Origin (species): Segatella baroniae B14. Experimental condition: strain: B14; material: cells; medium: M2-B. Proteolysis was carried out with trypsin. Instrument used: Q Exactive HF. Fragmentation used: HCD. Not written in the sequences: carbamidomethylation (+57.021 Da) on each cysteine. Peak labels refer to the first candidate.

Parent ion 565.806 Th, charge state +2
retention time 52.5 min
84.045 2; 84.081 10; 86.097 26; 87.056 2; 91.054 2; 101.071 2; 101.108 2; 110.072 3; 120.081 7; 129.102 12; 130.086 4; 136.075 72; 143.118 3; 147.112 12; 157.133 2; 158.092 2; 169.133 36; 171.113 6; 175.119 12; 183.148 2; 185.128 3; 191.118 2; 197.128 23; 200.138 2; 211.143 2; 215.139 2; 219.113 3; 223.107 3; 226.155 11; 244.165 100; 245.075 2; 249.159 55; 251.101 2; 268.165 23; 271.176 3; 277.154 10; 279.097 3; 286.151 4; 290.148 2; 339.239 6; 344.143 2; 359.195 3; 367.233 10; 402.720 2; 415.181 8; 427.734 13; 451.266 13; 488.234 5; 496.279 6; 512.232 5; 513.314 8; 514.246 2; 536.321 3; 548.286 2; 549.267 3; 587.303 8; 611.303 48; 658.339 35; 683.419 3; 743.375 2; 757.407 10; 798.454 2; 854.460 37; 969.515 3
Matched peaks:
imm E-H2O 84.045
imm K-NH3 84.081
imm L/I 86.097
imm K 101.108
y1-H2O 129.102
y1-NH3 130.086
imm Y 136.075
int. VA-CO 143.118
y1 147.112
int. PV-CO 169.133
int. VA 171.113
int. LP-CO 183.148
int. PV 197.128
int. LP 211.143
y2-H2O 226.155
y2 244.165
int. ED 245.075
a2 249.159
int. PVA 268.165
b2 277.154
int. VED 344.143
y3 359.195
int. PVAV 367.233
int. AVED 415.181
y8^2+ 427.734
y4 488.234
int. PVAVE 496.279
y5 587.303
int. PVAVED 611.303
y6 658.339
y7 757.407
y8 854.460
Likeliest peptide: YLPVAVEDPK
Certainty: 99%
Competing matches: none found
Modifications: none | Molecular formula: C53H83N11O16 | Calculated monoisotopic mass: 1129.6019 Da | Share of listed intensity explained: 84% | Backbone bonds with an ion: 8 of 9 | Protein match: Lactaldehyde reductase (fucO, D8DZH0) | Position in protein: 227-236 | Precursor neutral mass: 1129.597 Da